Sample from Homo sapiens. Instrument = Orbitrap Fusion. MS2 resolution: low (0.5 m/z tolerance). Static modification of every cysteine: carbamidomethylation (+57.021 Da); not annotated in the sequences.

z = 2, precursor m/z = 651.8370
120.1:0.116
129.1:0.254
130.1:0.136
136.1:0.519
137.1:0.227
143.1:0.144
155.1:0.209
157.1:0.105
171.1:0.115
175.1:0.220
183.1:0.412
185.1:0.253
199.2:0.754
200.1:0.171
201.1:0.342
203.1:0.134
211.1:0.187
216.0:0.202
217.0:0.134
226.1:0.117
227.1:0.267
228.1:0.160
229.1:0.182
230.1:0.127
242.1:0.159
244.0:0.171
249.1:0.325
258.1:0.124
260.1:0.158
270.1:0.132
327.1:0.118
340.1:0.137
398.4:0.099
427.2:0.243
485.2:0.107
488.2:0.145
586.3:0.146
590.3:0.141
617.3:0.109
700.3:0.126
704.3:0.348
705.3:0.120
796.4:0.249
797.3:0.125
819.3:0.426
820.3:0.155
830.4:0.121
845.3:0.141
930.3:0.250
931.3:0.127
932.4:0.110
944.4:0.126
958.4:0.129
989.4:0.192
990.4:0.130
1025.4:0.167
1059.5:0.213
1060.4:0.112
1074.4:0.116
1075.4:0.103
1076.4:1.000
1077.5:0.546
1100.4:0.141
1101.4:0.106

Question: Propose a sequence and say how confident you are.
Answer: {"LISGIDNYGQGR(+10.01)": "99%"}

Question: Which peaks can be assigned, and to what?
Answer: 136.1 imm Y | 185.1 y1 | 199.2 a2 | 227.1 b2 | 242.1 y2 | 427.2 y4 | 590.3 y5 | 704.3 y6 | 705.3 y6 M+1 | 819.3 y7 | 820.3 y7 M+1 | 932.4 y8 | 989.4 y9 | 990.4 y9 M+1 | 1059.5 y10-17 | 1060.4 y10-17 M+1 | 1076.4 y10 | 1077.5 y10 M+1

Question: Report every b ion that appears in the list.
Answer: b2.